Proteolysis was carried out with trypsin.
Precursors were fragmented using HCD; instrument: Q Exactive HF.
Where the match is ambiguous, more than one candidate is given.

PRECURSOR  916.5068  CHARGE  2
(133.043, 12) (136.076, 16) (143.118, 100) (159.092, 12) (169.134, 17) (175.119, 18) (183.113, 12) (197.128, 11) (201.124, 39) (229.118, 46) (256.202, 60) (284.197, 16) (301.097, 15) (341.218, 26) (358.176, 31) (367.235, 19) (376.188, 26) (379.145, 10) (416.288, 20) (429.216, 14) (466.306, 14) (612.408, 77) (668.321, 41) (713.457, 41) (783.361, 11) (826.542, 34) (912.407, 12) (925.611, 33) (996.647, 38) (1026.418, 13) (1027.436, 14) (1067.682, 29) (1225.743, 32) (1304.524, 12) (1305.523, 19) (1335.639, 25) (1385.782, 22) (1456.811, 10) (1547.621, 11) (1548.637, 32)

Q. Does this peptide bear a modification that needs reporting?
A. Yes, report carbamidomethylation on C5.

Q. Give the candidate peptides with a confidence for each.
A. {"EVFAC[+57.0215]GTAAVITPVGLVK": "firm, 99%"}

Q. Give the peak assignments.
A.
133.043 imm C(cam)
169.134 internal PV-CO
197.128 internal PV
201.124 a2
229.118 b2
284.197 internal AVI
358.176 b3-H2O
367.235 internal PVGL
376.188 b3
379.145 internal FAC[+57.0215]
416.288 y4
429.216 b4-H2O
466.306 internal PVGLV
612.408 y6
713.457 y7
826.542 y8
925.611 y9
996.647 y10
1067.682 y11
1225.743 y13
1385.782 y14
1456.811 y15

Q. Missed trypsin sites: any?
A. Missed cleavages: none.

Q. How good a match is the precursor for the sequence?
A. The mass error is +4.2 ppm, as the calculated m/z is 916.5030.

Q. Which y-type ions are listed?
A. y4, y6, y7, y8, y9, y10, y11, y13, y14 and y15.